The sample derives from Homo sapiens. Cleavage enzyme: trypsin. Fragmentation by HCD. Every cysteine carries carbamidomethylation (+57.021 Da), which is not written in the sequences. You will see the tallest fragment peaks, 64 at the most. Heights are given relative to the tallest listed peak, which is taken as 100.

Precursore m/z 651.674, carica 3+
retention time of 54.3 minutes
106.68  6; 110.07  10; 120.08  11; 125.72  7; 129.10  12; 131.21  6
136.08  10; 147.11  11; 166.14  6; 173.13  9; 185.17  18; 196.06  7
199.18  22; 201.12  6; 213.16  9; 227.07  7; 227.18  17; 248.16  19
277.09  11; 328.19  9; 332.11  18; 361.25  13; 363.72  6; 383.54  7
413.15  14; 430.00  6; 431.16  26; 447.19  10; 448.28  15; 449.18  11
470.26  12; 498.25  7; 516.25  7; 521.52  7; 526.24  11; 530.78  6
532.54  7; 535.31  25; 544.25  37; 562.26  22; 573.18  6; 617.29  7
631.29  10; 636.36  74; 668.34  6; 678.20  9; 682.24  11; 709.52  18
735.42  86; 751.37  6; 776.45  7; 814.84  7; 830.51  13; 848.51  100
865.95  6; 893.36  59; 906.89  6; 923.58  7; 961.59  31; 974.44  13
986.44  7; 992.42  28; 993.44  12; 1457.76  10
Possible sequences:
* EM(+15.99)ATISEDVIIVTSSLTK - 0.99
Modified residues: oxidation on M2 | Intensity explained: 69% | Bond coverage: 13 of 17 | Taxon: Homo sapiens | Observed mass: 1952.000 Da
Peak annotations:
106.68  6 (?); 110.07  10 (?); 120.08  11 (?); 125.72  7 (?); 129.10  12 (y1-H2O); 131.21  6 (?)
136.08  10 (?); 147.11  11 (y1); 166.14  6 (?); 173.13  9 (internal IS-CO); 185.17  18 (internal VI-CO); 196.06  7 (?)
199.18  22 (internal II-CO); 201.12  6 (internal IS); 213.16  9 (internal VI); 227.07  7 (?); 227.18  17 (internal II); 248.16  19 (y2)
277.09  11 (b2); 328.19  9 (internal DVI); 332.11  18 (internal SED); 361.25  13 (y3); 363.72  6 (?); 383.54  7 (?)
413.15  14 (?); 430.00  6 (?); 431.16  26 (b4-H2O); 447.19  10 (?); 448.28  15 (y4); 449.18  11 (b4)
470.26  12 (?); 498.25  7 (?); 516.25  7 (?); 521.52  7 (?); 526.24  11 (?); 530.78  6 (?)
532.54  7 (?); 535.31  25 (y5); 544.25  37 (b5-H2O); 562.26  22 (b5); 573.18  6 (?); 617.29  7 (?)
631.29  10 (b6-H2O); 636.36  74 (y6); 668.34  6 (?); 678.20  9 (?); 682.24  11 (?); 709.52  18 (?)
735.42  86 (y7); 751.37  6 (?); 776.45  7 (?); 814.84  7 (?); 830.51  13 (?); 848.51  100 (y8)
865.95  6 (?); 893.36  59 (b8); 906.89  6 (?); 923.58  7 (?); 961.59  31 (y9); 974.44  13 (?)
986.44  7 (?); 992.42  28 (b9); 993.44  12 (?); 1457.76  10 (?)